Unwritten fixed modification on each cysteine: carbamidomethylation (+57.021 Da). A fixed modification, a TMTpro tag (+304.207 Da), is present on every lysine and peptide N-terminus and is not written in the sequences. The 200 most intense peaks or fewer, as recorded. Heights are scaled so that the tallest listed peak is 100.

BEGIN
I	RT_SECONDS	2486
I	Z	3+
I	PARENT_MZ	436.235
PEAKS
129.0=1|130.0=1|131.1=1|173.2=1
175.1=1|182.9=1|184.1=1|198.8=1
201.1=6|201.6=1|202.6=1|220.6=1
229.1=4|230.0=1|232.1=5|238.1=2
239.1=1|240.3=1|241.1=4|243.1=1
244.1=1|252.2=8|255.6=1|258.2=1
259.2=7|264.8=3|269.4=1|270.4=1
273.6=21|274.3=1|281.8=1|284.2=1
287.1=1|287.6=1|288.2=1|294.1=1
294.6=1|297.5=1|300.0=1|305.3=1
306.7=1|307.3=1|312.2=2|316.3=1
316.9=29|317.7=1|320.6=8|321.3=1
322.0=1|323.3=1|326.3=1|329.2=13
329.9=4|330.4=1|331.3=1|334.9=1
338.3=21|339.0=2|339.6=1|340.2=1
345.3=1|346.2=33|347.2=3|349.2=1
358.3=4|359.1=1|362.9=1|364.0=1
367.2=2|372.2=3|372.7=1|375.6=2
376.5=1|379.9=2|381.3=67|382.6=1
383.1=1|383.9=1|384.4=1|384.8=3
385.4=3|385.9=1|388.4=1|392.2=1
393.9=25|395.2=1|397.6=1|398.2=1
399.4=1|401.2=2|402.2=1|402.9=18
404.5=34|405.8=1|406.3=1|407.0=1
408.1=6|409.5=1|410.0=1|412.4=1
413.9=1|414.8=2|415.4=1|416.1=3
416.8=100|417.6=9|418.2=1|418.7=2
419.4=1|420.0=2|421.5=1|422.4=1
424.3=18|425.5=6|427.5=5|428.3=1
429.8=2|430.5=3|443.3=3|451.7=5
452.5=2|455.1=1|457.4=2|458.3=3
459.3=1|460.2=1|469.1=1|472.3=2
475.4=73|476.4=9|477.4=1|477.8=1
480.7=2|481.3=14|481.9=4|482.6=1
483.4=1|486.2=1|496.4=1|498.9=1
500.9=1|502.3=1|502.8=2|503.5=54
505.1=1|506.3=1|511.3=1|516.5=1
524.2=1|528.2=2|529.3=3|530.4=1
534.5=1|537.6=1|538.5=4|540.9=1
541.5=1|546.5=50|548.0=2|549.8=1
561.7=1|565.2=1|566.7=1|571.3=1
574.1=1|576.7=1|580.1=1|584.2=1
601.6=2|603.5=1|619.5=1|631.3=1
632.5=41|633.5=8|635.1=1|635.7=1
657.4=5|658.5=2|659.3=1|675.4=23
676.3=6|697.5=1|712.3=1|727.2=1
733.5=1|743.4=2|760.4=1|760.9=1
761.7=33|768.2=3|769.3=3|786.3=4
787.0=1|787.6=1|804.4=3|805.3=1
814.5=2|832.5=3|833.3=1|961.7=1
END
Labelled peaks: y3 = 346.2, y4 = 475.4, y5 = 546.5, y5(2+) = 273.6, y6 = 675.4, y6(2+) = 338.3, y7 = 804.4, y7(2+) = 402.9, b1 = 404.5, b2 = 503.5, b3 = 632.5, b3(2+) = 316.9, b4 = 761.7, b4(2+) = 381.3, b5 = 832.5, b5(2+) = 416.8, b6(2+) = 481.3, b7(2+) = 538.5, y7-18(2+) = 393.9, y3-17 or y6-18(2+) = 329.2, y4 iso1 = 476.4, b3 iso1 = 633.5, y6 iso1 = 676.3, y7 iso1 = 805.3, b5 iso1 = 833.3
Putative peptide: VVEEAENGR (very strong, 99%)
Modifications: only the fixed ones
Share of listed intensity explained: 71%
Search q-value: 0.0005
From protein: Prothymosin alpha (Ptma, P26350)
Location: 23-31
Taxon: Mus musculus
Observed mass: 1305.683 Da
Cleavage: one end was not made by the enzyme
Order taken from the database: G8-R9

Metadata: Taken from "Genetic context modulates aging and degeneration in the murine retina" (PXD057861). The sample is from Mus musculus. Sample conditions: material: retina; mixed conditions: nine mouse strains at 4, 12 and 18 months, both sexes, plus pooled carrier channel. Cleavage enzyme: trypsin. The peptide ions were fragmented by CID; the mass spectrometer was Orbitrap Eclipse. Fragment masses are of low resolution, good to about 0.5 m/z.